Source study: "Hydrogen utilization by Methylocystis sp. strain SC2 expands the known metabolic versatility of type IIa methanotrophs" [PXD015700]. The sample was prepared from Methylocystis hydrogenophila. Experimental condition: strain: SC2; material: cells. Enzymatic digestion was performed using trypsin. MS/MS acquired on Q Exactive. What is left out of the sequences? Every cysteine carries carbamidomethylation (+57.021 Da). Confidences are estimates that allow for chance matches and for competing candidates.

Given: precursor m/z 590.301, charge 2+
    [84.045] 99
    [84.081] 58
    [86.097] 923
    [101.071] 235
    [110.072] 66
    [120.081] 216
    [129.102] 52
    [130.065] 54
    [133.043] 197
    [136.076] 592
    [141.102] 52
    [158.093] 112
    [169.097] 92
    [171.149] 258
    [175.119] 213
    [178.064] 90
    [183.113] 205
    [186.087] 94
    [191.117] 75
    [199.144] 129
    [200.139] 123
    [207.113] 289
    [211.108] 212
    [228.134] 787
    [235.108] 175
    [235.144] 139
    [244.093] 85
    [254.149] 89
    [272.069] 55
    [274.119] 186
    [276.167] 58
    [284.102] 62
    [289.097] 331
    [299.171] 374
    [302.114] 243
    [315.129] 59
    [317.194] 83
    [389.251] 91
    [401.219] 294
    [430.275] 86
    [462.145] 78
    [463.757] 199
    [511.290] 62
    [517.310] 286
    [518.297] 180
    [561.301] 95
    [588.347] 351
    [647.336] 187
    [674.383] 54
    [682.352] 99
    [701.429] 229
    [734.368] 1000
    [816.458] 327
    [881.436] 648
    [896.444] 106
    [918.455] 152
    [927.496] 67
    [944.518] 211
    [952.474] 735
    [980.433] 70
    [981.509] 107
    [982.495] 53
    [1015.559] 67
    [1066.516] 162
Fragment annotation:
- immonium E-18, 84.05
- immonium L/I, 86.10
- immonium F, 120.08
- y1-17, 158.09
- y1, 175.12
- internal-NA, 186.09
- a2, 200.14
- internal-FS-28, 207.11
- b2-17, 211.11
- b2, 228.13
- internal-FS, 235.11
- y2, 276.17
- b3, 299.17
- y3, 389.25
- y4, 518.30
- y5, 647.34
- y6, 734.37
- y7, 881.44
- y8, 952.47
- y9, 1066.52
Peptide call: LNAFSEEITR
Match probability: 99%
PTMs: none
Calculated monoisotopic mass: 1178.5932 Da
Bonds covered: 9 of 9
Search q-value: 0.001